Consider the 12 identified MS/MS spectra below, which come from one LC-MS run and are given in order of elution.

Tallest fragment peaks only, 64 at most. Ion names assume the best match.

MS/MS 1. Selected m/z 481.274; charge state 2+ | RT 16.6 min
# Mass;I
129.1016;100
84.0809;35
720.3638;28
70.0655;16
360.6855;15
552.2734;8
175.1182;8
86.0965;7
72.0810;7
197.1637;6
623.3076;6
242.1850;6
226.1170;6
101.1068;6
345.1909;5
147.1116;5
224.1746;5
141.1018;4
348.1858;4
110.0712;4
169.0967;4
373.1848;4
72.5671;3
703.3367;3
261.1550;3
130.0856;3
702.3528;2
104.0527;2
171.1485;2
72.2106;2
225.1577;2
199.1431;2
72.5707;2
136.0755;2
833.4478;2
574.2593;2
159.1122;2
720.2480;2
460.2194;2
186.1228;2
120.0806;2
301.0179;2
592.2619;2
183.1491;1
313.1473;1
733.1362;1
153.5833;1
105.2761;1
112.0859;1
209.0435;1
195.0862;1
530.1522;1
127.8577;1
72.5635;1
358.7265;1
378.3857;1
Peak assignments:
| m/z | ion |
|---|---|
| 147.1116 | y1 +K |
| 261.1550 | y2 +N |
| 348.1858 | y3 +S |
| 552.2734 | y5 +GF |
| 623.3076 | y6 +A |
| 720.3638 | y7 +P |
| 360.6855 | y7^2 |
| 833.4478 | y8 +L |
| 242.1850 | b2 +KL |
| 129.1016 | y1-18 |
| 130.0856 | y1-17 |
| 702.3528 | y7-18 |
| 703.3367 | y7-17 |
| 224.1746 | b2-18 |
| 225.1577 | b2-17 |
| 101.1068 | a1 |
| 226.1170 | internal-PAG |
| 373.1848 | internal-PAGF |
| 460.2194 | internal-PAGFS |
| 574.2593 | internal-PAGFSN |
| 70.0655 | imm(P) |
| 84.0809 | imm(K-17) |
| 86.0965 | imm(L/I) |
| 120.0806 | imm(F) |
Likeliest peptide: KLPAGFSNK
How sure: very high, 99%
Close rivals: -
Formula: C44H72N12O12; Matched intensity: 77%; Bonds covered: 7 of 8; Species: Nitrospira moscoviensis

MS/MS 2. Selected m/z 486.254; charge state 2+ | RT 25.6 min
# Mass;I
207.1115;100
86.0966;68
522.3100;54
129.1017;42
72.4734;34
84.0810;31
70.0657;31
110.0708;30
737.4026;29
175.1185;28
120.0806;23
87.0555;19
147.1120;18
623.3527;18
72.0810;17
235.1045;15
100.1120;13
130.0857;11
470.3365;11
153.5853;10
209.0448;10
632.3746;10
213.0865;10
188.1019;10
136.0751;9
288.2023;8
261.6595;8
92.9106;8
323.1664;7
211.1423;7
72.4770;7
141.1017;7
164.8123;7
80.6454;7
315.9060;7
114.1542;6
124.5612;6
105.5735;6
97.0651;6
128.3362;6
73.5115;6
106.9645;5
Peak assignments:
| m/z | ion |
|---|---|
| 175.1185 | y1 +R |
| 288.2023 | y2 +L |
| 522.3100 | y4 +PH |
| 261.6595 | y4^2 |
| 623.3527 | y5 +T |
| 737.4026 | y6 +N |
| 235.1045 | b2 +SF |
| 207.1115 | a2 |
| 70.0657 | imm(P) |
| 86.0966 | imm(L/I) |
| 87.0555 | imm(N) |
| 110.0708 | imm(H) |
| 120.0806 | imm(F) |
Likeliest peptide: SFNTPHLR
How sure: very high, 99%
Close rivals: -
Formula: C43H66N14O12; Matched intensity: 56%; Bonds covered: 5 of 7; Species: Nitrospira moscoviensis

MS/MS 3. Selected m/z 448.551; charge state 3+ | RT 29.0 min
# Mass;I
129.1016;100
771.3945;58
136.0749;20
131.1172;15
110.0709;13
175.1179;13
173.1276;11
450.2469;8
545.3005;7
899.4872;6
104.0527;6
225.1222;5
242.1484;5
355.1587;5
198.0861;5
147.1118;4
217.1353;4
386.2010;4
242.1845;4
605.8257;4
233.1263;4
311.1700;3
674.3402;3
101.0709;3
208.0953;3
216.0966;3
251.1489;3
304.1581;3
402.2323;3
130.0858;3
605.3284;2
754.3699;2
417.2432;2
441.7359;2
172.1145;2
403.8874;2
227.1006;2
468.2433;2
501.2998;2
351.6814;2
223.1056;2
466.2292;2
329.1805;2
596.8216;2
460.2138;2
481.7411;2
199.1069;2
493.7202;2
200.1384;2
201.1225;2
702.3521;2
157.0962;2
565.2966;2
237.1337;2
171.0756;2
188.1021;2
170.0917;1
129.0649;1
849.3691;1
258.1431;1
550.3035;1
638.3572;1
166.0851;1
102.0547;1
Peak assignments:
| m/z | ion |
|---|---|
| 147.1118 | y1 +K |
| 849.3691 | y7 |
| 493.7202 | y8^2 +H |
| 129.1016 | y1-18 |
| 130.0858 | y1-17 |
| 258.1431 | y2-17 |
| 386.2010 | y3-18 |
| 217.1353 | a2 |
| 101.0709 | imm(Q) |
| 102.0547 | imm(E) |
| 104.0527 | imm(M) |
| 110.0709 | imm(H) |
Likeliest peptide: MLLHNAMEEQK
How sure: high, 90%
Close rivals: -
Formula: C56H94N16O18S2; Matched intensity: 37%; Bonds covered: 3 of 10; Species: Nitrospira moscoviensis
Looks chimeric with: IQSLKPEQIER (3+), giving y1 175.1179, b2 242.1484, b3 329.1805, y3 417.2432, y4 545.3005, y6 771.3945

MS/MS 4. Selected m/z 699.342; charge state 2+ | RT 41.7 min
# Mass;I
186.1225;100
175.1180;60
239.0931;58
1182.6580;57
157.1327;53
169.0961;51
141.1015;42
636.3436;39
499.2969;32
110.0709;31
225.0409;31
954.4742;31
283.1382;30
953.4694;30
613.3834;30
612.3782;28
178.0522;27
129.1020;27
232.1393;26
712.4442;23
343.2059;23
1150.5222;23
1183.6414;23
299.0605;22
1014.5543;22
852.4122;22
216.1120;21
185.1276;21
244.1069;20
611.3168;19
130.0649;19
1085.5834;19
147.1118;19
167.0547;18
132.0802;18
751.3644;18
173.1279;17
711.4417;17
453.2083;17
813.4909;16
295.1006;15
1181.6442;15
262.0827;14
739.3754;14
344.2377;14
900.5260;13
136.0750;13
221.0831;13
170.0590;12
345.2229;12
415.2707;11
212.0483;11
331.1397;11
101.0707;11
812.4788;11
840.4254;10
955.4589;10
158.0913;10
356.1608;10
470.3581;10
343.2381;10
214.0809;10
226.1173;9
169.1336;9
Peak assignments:
| m/z | ion |
|---|---|
| 175.1180 | y1 +R |
| 611.3168 | y5 |
| 739.3754 | y6 +Q |
| 840.4254 | y7 +T |
| 954.4742 | y8 +N |
| 244.1069 | b2 +GW |
| 331.1397 | b3 +S |
| 158.0913 | y1-17 |
| 216.1120 | a2 |
| 101.0707 | imm(Q) |
| 110.0709 | imm(H) |
Likeliest peptide: GWSINTQGHLER
How sure: high, 90%
Close rivals: -
Formula: C60H92N20O19; Matched intensity: 16%; Bonds covered: 7 of 11; Species: Nitrospira moscoviensis
Looks chimeric with: ALGGM[Oxidation]TTDYQIGR (2+), giving b2 185.1276, y2 232.1393, y3 345.2229, y5 636.3436, y6 751.3644, y7 852.4122, y8 953.4694

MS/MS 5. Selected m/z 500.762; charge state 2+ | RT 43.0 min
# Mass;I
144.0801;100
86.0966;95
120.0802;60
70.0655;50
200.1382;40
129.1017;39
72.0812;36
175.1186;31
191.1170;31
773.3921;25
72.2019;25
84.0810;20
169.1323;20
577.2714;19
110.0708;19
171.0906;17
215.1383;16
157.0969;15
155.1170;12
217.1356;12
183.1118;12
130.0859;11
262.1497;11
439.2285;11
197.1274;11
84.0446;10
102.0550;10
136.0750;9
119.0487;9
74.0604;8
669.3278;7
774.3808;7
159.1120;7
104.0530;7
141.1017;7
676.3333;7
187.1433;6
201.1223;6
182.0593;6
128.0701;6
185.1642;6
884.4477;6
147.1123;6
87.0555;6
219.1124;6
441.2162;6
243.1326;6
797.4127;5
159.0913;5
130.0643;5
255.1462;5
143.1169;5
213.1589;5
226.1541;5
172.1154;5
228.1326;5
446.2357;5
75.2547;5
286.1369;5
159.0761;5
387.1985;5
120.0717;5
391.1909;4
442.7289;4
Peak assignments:
| m/z | ion |
|---|---|
| 175.1186 | y1 +R |
| 262.1497 | y2 +S |
| 391.1909 | y3 +E |
| 577.2714 | y4 +W |
| 676.3333 | y5 +V |
| 773.3921 | y6 +P |
| 387.1985 | y6^2 |
| 228.1326 | b2 +NL |
| 87.0555 | a1 |
| 200.1382 | a2 |
| 70.0655 | imm(P) |
| 72.0812 | imm(V) |
| 84.0446 | imm(E-18) |
| 86.0966 | imm(L/I) |
| 102.0550 | imm(E) |
| 159.0913 | imm(W) |
Likeliest peptide: NLPVWESR
How sure: very high, 99%
Close rivals: -
Formula: C45H69N13O13; Matched intensity: 37%; Bonds covered: 6 of 7; Species: Nitrospira moscoviensis

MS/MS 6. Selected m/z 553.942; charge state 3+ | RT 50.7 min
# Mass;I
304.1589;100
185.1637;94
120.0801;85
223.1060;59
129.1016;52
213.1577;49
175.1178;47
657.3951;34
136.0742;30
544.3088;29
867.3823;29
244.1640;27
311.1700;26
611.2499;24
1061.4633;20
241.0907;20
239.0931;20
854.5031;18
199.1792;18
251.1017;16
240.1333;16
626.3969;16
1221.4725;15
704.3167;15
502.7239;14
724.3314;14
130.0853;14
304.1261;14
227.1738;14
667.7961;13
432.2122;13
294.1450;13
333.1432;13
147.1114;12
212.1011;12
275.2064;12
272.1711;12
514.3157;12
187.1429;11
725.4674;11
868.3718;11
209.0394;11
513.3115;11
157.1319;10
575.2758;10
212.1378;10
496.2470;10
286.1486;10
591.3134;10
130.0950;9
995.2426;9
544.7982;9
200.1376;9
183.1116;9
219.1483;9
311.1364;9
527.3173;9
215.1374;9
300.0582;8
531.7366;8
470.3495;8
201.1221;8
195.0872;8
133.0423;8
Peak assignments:
| m/z | ion |
|---|---|
| 175.1178 | y1 +R |
| 304.1589 | y2 +E |
| 575.2758 | y5 +GVD |
| 704.3167 | y6 +E |
| 867.3823 | y7 +Y |
| 502.7239 | y8^2 +H |
| 1061.4633 | y9 +G |
| 1221.4725 | y10 +C[Carbamidomethyl] |
| 611.2499 | y10^2 |
| 667.7961 | y11^2 +L |
| 724.3314 | y12^2 +I |
| 213.1577 | b2 +IV |
| 286.1486 | y2-18 |
| 185.1637 | a2 |
| 133.0423 | imm(C(cam)) |
| 136.0742 | imm(Y) |
Likeliest peptide: IVILC[Carbamidomethyl]GHYEGVDER
How sure: very high, 99%
Close rivals: -
Formula: C72H114N20O23S; Matched intensity: 38%; Bonds covered: 10 of 13; Species: Nitrospira moscoviensis
Looks chimeric with: SYEVLLQPR (2+), giving b2 251.1017, y2 272.1711, y4 513.3115, y5 626.3969, y6 725.4674, y7 854.5031

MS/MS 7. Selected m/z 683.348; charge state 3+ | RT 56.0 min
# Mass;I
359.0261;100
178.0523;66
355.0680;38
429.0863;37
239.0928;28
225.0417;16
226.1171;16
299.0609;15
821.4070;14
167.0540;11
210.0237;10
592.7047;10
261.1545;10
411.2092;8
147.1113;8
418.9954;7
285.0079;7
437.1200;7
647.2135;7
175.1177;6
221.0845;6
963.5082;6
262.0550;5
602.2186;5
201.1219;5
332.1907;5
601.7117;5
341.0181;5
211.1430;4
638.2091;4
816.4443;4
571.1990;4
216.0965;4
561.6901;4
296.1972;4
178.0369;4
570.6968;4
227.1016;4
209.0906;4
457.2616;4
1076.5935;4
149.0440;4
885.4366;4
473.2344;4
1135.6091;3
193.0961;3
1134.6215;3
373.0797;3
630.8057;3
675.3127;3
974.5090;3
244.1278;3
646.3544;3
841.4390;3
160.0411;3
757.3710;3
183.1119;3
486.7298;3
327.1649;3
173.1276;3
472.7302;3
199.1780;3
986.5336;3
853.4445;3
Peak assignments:
| m/z | ion |
|---|---|
| 147.1113 | y1 +K |
| 261.1545 | y2 +N |
| 332.1907 | y3 +A |
| 816.4443 | y7 |
| 963.5082 | y8 +F |
| 1076.5935 | y9 +L |
| 216.0965 | b2 +TN |
| 473.2344 | b4 +KE |
| 486.7298 | b8^2 |
| 244.1278 | y2-17 |
| 327.1649 | b3-17 |
| 885.4366 | b15-18^2 |
Likeliest peptide: TNKEYQAHLFEIELANK
How sure: high, 90%
Close rivals: -
Formula: C92H142N24O29; Matched intensity: 10%; Bonds covered: 8 of 16; Species: Nitrospira moscoviensis

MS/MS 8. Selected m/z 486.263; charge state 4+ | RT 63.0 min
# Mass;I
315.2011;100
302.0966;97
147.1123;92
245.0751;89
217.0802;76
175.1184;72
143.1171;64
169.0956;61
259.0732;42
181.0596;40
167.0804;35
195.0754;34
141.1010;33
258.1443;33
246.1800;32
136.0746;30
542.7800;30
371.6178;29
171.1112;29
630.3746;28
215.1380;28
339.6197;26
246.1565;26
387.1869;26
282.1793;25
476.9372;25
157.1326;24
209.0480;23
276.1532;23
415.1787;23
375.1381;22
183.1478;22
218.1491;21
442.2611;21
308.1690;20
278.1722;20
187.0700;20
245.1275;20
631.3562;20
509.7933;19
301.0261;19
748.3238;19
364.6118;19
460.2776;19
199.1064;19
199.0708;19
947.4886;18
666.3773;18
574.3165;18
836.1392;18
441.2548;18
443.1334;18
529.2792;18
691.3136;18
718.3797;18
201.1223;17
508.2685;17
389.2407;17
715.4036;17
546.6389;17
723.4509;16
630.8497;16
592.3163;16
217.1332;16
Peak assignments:
| m/z | ion |
|---|---|
| 147.1123 | y1 +K |
| 246.1800 | y2 +V |
| 723.4509 | y7 |
| 509.7933 | y10^2 +SAH |
| 574.3165 | y11^2 +E |
| 630.8497 | y12^2 +L |
| 666.3773 | y13^2 +A |
| 476.9372 | y14^3 +P |
| 245.0751 | b2 +DE |
| 302.0966 | b3 +G |
| 415.1787 | b4 +I |
| 217.0802 | a2 |
| 387.1869 | a4 |
| 282.1793 | internal-PAL |
| 308.1690 | internal-HAV |
| 631.3562 | y12^2+i |
Likeliest peptide: DEGIVPALESAHAVAHVVK
How sure: very high, 99%
Close rivals: -
Formula: C86H140N24O27; Matched intensity: 32%; Bonds covered: 11 of 18; Species: Nitrospira moscoviensis

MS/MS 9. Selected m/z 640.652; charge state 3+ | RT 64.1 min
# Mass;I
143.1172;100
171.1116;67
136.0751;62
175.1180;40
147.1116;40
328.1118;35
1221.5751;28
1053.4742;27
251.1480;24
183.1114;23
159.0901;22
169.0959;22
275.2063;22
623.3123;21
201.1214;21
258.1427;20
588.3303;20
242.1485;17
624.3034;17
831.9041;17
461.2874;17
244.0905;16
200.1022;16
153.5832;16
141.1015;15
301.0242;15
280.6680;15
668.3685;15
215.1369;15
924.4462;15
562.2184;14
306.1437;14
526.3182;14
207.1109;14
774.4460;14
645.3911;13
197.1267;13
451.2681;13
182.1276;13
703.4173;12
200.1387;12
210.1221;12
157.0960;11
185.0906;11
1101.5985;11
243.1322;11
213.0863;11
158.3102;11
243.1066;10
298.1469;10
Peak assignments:
| m/z | ion |
|---|---|
| 147.1116 | y1 +K |
| 275.2063 | y2 +K |
| 461.2874 | y3 +W |
| 774.4460 | y6 +AEL |
| 1101.5985 | y9 +AQQ |
| 831.9041 | y14^2 |
| 171.1116 | b2 +GL |
| 258.1427 | b3 +S |
| 143.1172 | a2 |
| 306.1437 | internal-YAA |
| 328.1118 | internal-PDD |
| 136.0751 | imm(Y) |
| 159.0901 | imm(W) |
Likeliest peptide: GLSPDDYAAQQAELWKK
How sure: very high, 99%
Close rivals: -
Formula: C86H130N22O28; Matched intensity: 42%; Bonds covered: 7 of 16; Species: Nitrospira moscoviensis

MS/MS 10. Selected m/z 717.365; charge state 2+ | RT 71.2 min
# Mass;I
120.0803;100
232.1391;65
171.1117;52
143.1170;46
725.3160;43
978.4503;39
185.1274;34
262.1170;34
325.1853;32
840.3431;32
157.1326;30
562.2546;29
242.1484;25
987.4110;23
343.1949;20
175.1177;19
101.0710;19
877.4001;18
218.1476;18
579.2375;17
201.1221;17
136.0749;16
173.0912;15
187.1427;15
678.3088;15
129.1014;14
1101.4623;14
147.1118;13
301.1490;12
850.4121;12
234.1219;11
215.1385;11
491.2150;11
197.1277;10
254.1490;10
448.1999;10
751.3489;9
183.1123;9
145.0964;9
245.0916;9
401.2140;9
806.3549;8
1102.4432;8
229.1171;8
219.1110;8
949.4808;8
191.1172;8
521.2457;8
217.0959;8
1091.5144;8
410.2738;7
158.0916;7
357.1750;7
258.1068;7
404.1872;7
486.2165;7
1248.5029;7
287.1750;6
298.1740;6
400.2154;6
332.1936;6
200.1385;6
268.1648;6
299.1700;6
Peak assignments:
| m/z | ion |
|---|---|
| 147.1118 | y1 +K |
| 218.1476 | y2 +A |
| 448.1999 | y4 +DD |
| 579.2375 | y5 +M |
| 678.3088 | y6 +V |
| 877.4001 | y8 +AQ |
| 978.4503 | y9 +T |
| 171.1117 | b2 +GL |
| 242.1484 | b3 +A |
| 343.1949 | b4 +T |
| 129.1014 | y1-18 |
| 200.1385 | y2-18 |
| 201.1221 | y2-17 |
| 325.1853 | b4-18 |
| 143.1170 | a2 |
| 299.1700 | internal-AQV |
| 301.1490 | internal-TAQ |
| 400.2154 | internal-TAQV |
| 101.0710 | imm(Q) |
Likeliest peptide: GLATITAQVMDDAK
How sure: very high, 99%
Close rivals: -
Formula: C60H104N16O22S; Matched intensity: 35%; Bonds covered: 10 of 13; Species: Nitrospira moscoviensis
Looks chimeric with: LAFNFDYASGDGR (2+), giving y1 175.1177, b2 185.1274, y2 232.1391, b3 332.1936, y4 404.1872, y5 491.2150, y6 562.2546, y7 725.3160, y8 840.3431, y9 987.4110

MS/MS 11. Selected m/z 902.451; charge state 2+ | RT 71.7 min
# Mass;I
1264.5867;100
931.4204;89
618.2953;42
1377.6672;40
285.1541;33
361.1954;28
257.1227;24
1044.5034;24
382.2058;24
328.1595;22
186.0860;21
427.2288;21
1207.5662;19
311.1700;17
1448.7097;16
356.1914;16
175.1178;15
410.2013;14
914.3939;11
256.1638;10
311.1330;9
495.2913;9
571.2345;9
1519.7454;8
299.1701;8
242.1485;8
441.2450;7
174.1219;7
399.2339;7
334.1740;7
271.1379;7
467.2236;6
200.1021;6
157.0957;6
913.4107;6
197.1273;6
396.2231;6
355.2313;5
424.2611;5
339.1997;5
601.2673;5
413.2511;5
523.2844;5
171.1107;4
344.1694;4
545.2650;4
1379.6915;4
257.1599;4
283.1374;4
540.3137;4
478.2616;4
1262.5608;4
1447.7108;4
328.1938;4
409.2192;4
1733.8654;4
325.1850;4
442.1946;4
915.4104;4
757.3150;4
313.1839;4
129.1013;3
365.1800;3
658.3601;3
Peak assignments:
| m/z | ion |
|---|---|
| 175.1178 | y1 +R |
| 361.1954 | y2 +W |
| 618.2953 | y4 +QE |
| 931.4204 | y7 +PTD |
| 1044.5034 | y8 +I |
| 1207.5662 | y9 +Y |
| 1264.5867 | y10 +G |
| 1377.6672 | y11 +I |
| 1448.7097 | y12 +A |
| 1519.7454 | y13 +A |
| 157.0957 | b2 +VG |
| 285.1541 | b3 +Q |
| 356.1914 | b4 +A |
| 427.2288 | b5 +A |
| 540.3137 | b6 +I |
| 344.1694 | y2-17 |
| 601.2673 | y4-17 |
| 913.4107 | y7-18 |
| 914.3939 | y7-17 |
| 409.2192 | b5-18 |
| 410.2013 | b5-17 |
| 523.2844 | b6-17 |
| 129.1013 | a2 |
| 257.1599 | a3 |
| 328.1938 | a4 |
| 399.2339 | a5 |
| 171.1107 | internal-IG |
| 186.0860 | internal-GQ |
| 200.1021 | internal-QA |
| 242.1485 | internal-AIG |
| 256.1638 | internal-AAI |
| 257.1227 | internal-GQA |
| 271.1379 | internal-QAA |
| 313.1839 | internal-AAIG |
| 328.1595 | internal-GQAA |
| 334.1740 | internal-IGY |
| 571.2345 | internal-PTDQE |
| 757.3150 | internal-PTDQEW |
Likeliest peptide: VGQAAIGYIPTDQEWR
How sure: very high, 99%
Close rivals: -
Formula: C81H122N22O25; Matched intensity: 80%; Bonds covered: 11 of 15

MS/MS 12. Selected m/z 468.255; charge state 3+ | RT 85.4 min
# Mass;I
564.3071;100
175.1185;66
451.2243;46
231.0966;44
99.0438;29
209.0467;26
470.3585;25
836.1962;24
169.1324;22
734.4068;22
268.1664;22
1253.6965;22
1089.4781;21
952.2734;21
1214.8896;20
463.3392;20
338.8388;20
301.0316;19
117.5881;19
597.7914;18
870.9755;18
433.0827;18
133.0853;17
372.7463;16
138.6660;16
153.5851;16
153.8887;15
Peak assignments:
| m/z | ion |
|---|---|
| 175.1185 | y1 +R |
| 451.2243 | y3 +FE |
| 564.3071 | y4 +L |
| 734.4068 | y6 +AV |
| 231.0966 | b2 +TE |
Likeliest peptide: TELEPVAVLFER
How sure: high, 90%
Close rivals: -
Formula: C64H103N15O20; Matched intensity: 39%; Bonds covered: 5 of 11; Species: Nitrospira moscoviensis

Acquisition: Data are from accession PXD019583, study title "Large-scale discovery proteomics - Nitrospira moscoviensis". The sample was sourced from Nitrospira moscoviensis. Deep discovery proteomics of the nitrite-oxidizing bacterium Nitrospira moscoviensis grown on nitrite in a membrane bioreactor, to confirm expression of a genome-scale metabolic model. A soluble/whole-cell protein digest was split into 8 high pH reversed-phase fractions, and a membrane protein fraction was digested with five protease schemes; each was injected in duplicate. Sample conditions: run type: fraction series; strain: M-1; genome: NZ_CP011801.1; material: cells; medium: NOB mineral salts medium with nitrite; setting: membrane bioreactor, steady state; extract: soluble protein fraction, high pH reversed-phase fractionated; fraction: high pH fraction 4. The protease here was trypsin. MS/MS acquired on Q Exactive.